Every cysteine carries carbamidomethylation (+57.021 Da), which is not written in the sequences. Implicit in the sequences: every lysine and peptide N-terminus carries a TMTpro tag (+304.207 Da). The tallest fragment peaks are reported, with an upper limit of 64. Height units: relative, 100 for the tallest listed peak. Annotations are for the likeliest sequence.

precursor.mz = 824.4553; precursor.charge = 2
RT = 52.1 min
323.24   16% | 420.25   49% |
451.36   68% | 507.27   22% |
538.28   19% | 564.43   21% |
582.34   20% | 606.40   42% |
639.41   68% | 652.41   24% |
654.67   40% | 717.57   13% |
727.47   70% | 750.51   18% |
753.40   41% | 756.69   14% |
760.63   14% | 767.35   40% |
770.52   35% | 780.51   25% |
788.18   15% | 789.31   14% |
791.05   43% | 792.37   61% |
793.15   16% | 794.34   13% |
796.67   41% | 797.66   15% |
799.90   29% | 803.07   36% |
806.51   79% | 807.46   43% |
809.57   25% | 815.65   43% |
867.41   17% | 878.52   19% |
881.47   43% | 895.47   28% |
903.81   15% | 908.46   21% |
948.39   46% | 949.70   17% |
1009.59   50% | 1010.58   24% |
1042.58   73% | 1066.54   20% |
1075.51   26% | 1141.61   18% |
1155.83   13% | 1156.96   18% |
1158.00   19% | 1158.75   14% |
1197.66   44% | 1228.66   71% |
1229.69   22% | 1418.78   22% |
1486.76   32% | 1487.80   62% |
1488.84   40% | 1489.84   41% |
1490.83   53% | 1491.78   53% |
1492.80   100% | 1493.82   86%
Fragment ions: y(1) +K = 451.36, y(2) +M = 582.34, y(3) +G = 639.41, y(4) +Q = 767.35, y(5) +Q = 895.47, y(6) +F = 1042.58, y(7) +V = 1141.61, y(8) +S = 1228.66, b(1) +N[Deamidated] = 420.25, b(2) +S = 507.27, b(3) +V = 606.40, b(4) +F = 753.40, b(5) +Q = 881.47, b(6) +Q = 1009.59, b(7) +G = 1066.54, b(8) +M = 1197.66, y(2)-H2O = 564.43, y(4)-NH3 = 750.51, y(5)-NH3 = 878.52, p-H2O²⁺ = 815.65, b(6) 13C = 1010.58, y(8) 13C = 1229.69
Match: N[Deamidated]SVFQQGMK
Confidence: near certain
PTMs: deamidation on N1
Formula: C60[13C]14H120N14[15N]4O21S
Calculated monoisotopic mass: 1646.8947 Da
Intensity explained: 38%
Backbone bonds with an ion: 8 of 8
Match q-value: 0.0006

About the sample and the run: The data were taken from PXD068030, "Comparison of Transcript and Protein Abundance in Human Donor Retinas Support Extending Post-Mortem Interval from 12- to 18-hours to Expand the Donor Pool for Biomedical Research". The material is from Homo sapiens. Digestion was done with trypsin. Fragment spectra were generated by CID and measured on Orbitrap Eclipse. The fragment scans are low resolution (about ±0.5 m/z).